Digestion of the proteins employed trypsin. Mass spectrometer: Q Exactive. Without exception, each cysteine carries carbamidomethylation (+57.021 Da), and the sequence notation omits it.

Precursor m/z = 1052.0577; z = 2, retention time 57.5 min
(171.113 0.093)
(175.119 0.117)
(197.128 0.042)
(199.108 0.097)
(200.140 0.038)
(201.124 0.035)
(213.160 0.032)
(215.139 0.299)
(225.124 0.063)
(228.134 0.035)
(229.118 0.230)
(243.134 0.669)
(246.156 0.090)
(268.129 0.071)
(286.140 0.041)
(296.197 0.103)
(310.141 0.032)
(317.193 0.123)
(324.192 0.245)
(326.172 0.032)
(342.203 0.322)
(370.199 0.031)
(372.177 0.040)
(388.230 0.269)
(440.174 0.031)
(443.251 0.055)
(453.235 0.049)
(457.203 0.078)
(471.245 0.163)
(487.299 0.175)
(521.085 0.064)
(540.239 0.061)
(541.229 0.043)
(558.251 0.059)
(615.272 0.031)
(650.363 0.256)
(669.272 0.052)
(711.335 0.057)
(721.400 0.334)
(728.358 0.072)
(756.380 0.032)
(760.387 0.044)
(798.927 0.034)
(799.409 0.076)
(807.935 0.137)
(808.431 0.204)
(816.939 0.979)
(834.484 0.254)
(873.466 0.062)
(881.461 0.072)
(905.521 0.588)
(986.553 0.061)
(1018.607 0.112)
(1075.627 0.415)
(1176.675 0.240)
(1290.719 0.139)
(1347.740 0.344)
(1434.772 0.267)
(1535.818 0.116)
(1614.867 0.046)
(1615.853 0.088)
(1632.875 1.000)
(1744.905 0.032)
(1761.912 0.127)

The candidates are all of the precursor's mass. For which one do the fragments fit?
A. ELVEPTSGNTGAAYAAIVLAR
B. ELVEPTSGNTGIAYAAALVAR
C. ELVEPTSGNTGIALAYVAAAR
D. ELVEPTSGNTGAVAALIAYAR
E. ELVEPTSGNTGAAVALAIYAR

Answer: C

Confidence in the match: 99%
Fragment ions: y17 (1632.875); y17++ (816.939); b2 (243.134); y9 (905.521); y11 (1075.627); y14 (1347.740); y7 (721.400); b3 (342.203); a2 (215.139); y4 (388.230); y15 (1434.772); y6 (650.363); y8 (834.484); b3-H2O (324.192); y12 (1176.675); internal-VE (229.118); y17-NH3++ (808.431); y5 (487.299); b4 (471.245); y13 (1290.719); y17-H2O++ (807.935); y18 (1761.912); y3 (317.193); y1 (175.119); y16 (1535.818); y10 (1018.607); internal-PT (199.108); internal-GI (171.113); y2 (246.156); y17-NH3 (1615.853); internal-PTSGN (457.203); y18++ (881.461); internal-PTS-H2O (268.129); b2-H2O (225.124); internal-PTSGNT (558.251); a4 (443.251); b4-H2O (453.235); y17-H2O (1614.867); internal-PTS (286.140); internal-VE-CO (201.124); internal-VEP (326.172); b7 (756.380); internal-LV (213.160)